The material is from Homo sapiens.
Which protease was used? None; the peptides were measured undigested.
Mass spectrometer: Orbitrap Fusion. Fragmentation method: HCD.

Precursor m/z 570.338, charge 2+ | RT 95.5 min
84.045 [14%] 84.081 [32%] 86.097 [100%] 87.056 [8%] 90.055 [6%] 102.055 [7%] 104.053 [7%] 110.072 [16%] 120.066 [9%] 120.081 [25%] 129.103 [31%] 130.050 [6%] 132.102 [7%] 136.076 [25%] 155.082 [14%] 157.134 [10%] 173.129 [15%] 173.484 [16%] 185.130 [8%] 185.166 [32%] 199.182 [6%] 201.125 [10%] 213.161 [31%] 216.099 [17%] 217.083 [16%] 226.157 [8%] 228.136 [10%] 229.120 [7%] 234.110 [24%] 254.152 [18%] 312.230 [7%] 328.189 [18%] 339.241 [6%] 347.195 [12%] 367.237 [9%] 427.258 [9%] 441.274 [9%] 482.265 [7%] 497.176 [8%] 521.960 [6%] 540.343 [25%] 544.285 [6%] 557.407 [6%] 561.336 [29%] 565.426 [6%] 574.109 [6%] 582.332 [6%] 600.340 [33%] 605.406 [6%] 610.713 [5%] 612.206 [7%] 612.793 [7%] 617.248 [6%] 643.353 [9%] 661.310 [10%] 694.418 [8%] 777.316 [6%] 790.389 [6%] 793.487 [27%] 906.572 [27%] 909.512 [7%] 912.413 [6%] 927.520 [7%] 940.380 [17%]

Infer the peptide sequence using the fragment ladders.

Taking the precursor at m/z 570.338 with its charge of 2+, we get a neutral mass of 1138.661 Da.

y series | from C-terminus | start H2O + H+ (19.018):
y1 120.066: +101.048 = T
y2 234.110: +114.044 = N
y3 347.195: +113.085 = L/I
y ion 600.340: +253.145 = a gap, perhaps P + R
y ion 927.520: +327.180 = a stretch that the mass alone does not identify
How far from the last y ion to MH+? 212.15 = a gap, perhaps L/I + V

b ladder, starting at 1.007 for a proton, read from the N-terminus:
b2 213.161: +212.154 = a gap, perhaps L/I + V
b3 312.230: +99.069 = V
b4 427.258: +115.028 = D
b5 540.343: +113.085 = L/I
b7 694.418: +154.075 = a gap, perhaps G + P
b8 793.487: +99.069 = V
b9 906.572: +113.085 = L/I
From the last b ion to the whole peptide (MH+, less water): 215.09 = a gap, perhaps N + T, or Q + S

That gives [212.154 Da]VDL[154.075 Da]VLNT; these steps do not settle the rest. Each L may be isoleucine.

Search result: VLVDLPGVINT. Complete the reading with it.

The gap of 212.154 is VL, calculated 212.152.
The gap of 154.075 is PG, calculated 154.074.
Total: 1138.660 Da calculated, 1138.661 Da from the precursor.

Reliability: very high, 99%
Assignments: 86.097 immonium L/I | 87.056 immonium N | 102.055 y1-H2O | 120.066 y1 | 155.082 int PG | 185.166 a2 | 201.125 int DL-CO | 213.161 b2 | 216.099 y2-H2O | 217.083 y2-NH3 | 228.136 int IN | 229.120 int DL | 234.110 y2 | 254.152 int PGV | 312.230 b3 | 328.189 int LVD | 347.195 y3 | 367.237 int LPGV | 427.258 b4 | 441.274 int LVDL | 540.343 b5 | 561.336 precursor-H2O++ | 582.332 y6-H2O | 600.340 y6 | 694.418 b7 | 793.487 b8 | 906.572 b9 | 909.512 y9-H2O | 927.520 y9